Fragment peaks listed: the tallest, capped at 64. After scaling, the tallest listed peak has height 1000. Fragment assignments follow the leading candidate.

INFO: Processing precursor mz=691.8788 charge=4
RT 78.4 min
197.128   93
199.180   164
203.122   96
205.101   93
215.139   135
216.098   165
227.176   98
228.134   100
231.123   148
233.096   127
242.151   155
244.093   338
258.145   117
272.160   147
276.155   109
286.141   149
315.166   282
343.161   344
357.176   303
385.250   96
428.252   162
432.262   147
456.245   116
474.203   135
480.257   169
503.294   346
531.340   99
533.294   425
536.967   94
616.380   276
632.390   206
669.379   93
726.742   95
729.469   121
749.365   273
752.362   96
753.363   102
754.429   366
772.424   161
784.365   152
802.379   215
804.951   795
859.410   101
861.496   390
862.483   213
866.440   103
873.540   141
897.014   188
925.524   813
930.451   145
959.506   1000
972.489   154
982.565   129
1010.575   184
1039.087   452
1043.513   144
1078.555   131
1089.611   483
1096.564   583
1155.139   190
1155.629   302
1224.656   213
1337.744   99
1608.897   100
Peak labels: 276.155: y2 | 533.294: y5 | 749.365: y7 | 959.506: y9 | 480.257: y9++ | 1096.564: y10 | 1224.656: y11 | 1337.744: y12 | 669.379: y12++ | 754.429: y14++ | 503.294: y14+++ | 1608.897: y15 | 804.951: y15++ | 536.967: y15+++ | 861.496: y16++ | 897.014: y17++ | 925.524: y18++ | 1010.575: y20++ | 1039.087: y21++ | 1089.611: y22++ | 726.742: y22+++ | 1155.139: y23++ | 242.151: b3 | 357.176: b4 | 456.245: b5 | 802.379: b9 | 972.489: b11 | 1043.513: b12 | 258.145: y2-H2O | 428.252: y4-H2O | 1078.555: y10-H2O | 784.365: b9-H2O | 197.128: internal IT-H2O | 199.180: internal LL-CO | 205.101: internal MT-CO | 215.139: internal IT | 216.098: internal TGG | 227.176: internal LL | 228.134: internal GGL | 233.096: internal MT | 244.093: internal GAD | 272.160: internal ITG | 286.141: internal ADV | 343.161: internal GADV
Top candidate: IGADVMTGGLGAITGLLKHPLTDSGLEK (near certain, 99%)
Elemental formula: C121H206N32O39S; Calculated monoisotopic mass: 2763.4841 Da; Share of listed intensity explained: 78%; Backbone bonds with an ion: 19 of 27; Protein: Probable transaldolase (tal, A0A1H4TWE6); Residues: 181-208; Observed mass: 2763.486 Da

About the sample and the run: The sample derives from Maribacter sp. MAR_2009_72. Experimental condition: strain: MAR_2009_72 (DSM 29384); material: cells; medium: HaHa_100V with 0.3 g/L casamino acids; treatment: galactose; dose: 2 g/L; time: harvest at OD600 0.25. Peptides were produced with trypsin as the protease. Instrument used: Q Exactive HF. Fragmentation used: HCD.